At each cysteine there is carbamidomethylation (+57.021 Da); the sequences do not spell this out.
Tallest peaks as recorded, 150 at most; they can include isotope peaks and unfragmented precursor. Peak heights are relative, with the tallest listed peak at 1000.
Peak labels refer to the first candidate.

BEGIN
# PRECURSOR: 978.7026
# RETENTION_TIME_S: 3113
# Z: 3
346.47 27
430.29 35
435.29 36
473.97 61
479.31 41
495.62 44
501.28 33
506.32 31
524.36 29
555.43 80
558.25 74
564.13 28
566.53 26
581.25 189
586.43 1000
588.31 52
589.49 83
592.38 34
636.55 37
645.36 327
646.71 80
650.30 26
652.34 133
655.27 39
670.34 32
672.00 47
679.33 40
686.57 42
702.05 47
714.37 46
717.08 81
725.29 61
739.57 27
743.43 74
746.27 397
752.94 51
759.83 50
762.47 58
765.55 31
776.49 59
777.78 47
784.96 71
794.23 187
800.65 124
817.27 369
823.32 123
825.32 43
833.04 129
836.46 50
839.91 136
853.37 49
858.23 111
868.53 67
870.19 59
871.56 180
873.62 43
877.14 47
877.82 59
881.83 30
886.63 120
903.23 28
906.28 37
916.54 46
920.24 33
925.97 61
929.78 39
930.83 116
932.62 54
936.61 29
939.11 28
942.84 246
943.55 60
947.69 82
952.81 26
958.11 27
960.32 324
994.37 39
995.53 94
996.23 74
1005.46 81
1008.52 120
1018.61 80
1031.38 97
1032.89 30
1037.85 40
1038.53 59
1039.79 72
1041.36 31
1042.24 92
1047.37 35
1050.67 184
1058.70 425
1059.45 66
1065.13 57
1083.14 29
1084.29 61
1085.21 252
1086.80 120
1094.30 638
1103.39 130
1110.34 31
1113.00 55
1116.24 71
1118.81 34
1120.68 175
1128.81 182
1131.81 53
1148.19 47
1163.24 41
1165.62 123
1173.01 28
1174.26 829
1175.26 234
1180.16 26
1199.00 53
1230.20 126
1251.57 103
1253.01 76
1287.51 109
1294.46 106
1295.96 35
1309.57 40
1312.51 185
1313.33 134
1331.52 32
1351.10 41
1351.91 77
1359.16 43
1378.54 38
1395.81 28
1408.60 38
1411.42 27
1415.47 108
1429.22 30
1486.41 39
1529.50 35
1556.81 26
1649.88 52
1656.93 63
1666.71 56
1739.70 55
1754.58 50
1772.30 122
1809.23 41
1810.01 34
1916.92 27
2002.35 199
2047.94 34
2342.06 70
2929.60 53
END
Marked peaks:
| m/z | ion |
|---|---|
| 501.28 | y9++ |
| 581.25 | y10++ or a5 |
| 586.43 | y5 |
| 717.08 | y13++ |
| 746.27 | y6 |
| 817.27 | y7 |
| 916.54 | y19++ |
| 1031.38 | y21-NH3++ or y21-H2O++ |
| 1039.79 | y21++ |
| 1050.67 | b21-H2O++ |
| 1059.45 | b21++ |
| 1085.21 | b9-H2O |
| 1103.39 | b9 |
| 1331.52 | b12 |
| 1415.47 | y13-NH3 |
Leading candidate: NNGYCSCSCNGGGGGGN[Deamidated]VCAIACPPGCR [tentative]; alternatively NNGYCSCSCNGGGGGGNVCAIACPPGCR as its M+1 isotope [speculative]; alternatively NNGYCSCSCN[Deamidated]GGGGGGNVCAIACPPGCR [speculative]

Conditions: The material is from Nephila pilipes. Sample details: material: dragline silk. Protease used: trypsin. Measured on LTQ Orbitrap. Low-resolution MS/MS; allow 0.5 m/z on fragment masses.